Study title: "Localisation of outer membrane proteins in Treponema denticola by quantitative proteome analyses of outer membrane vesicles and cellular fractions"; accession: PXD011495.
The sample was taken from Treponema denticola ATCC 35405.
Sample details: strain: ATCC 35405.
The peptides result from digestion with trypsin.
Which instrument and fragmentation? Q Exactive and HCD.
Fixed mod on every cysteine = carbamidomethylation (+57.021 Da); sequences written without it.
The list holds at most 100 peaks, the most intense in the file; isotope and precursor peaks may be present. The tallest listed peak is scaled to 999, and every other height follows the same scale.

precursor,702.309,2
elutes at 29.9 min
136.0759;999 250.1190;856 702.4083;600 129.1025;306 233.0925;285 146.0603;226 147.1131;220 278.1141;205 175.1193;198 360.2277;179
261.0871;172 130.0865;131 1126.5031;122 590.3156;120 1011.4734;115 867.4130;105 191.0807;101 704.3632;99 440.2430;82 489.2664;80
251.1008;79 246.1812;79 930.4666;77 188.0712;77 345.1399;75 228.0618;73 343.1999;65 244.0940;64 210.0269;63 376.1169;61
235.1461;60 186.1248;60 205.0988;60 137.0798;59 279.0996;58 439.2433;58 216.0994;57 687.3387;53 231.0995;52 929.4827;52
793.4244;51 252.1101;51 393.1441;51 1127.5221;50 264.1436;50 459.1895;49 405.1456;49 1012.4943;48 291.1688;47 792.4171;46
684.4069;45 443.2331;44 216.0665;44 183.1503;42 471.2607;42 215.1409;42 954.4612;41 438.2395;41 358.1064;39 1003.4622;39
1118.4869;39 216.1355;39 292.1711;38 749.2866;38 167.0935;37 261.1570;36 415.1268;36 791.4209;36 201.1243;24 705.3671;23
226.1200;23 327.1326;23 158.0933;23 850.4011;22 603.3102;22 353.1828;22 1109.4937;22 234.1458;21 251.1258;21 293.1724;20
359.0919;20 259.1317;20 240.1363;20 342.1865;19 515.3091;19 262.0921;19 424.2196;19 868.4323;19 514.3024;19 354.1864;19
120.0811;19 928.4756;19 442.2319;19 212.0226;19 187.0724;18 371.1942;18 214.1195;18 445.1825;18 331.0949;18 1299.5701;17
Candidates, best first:
1. NYDGSYNTENVK (99%)
Bonds covered: 10 of 11
Protein match: Surface antigen, putative (TDE_1636, Q73M73)
Location: 530-541
Organism: Treponema denticola
Stretches of unproven order: N1-Y2
Assignments: 129.10 [y1-H2O]; 130.09 [y1-NH3]; 136.08 [imm(Y)]; 137.08 [imm(Y) iso1]; 147.11 [y1]; 186.12 [internal NV-CO]; 214.12 [internal NV]; 216.10 [internal NT]; 231.10 [internal TE]; 233.09 [internal SY-H2O]; 244.09 [internal EN]; 246.18 [y2]; 250.12 [a2]; 251.10 [internal SY]; 261.09 [b2-NH3]; 262.09 [b2-NH3 iso1]; 278.11 [b2]; 279.10 [internal YD]; 327.13 [internal NTE-H2O]; 343.20 [y3-NH3]; 345.14 [internal NTE]; 360.23 [y3]; 376.12 [b3-NH3]; 393.14 [b3]; 471.26 [y4-H2O]; 489.27 [y4]; 590.32 [y5]; 687.34 [y6-NH3]; 704.36 [y6]; 705.37 [y6 iso1]; 850.40 [y7-NH3]; 867.41 [y7]; 954.46 [y8]; 1011.47 [y9]; 1109.49 [y10-NH3]; 1126.50 [y10]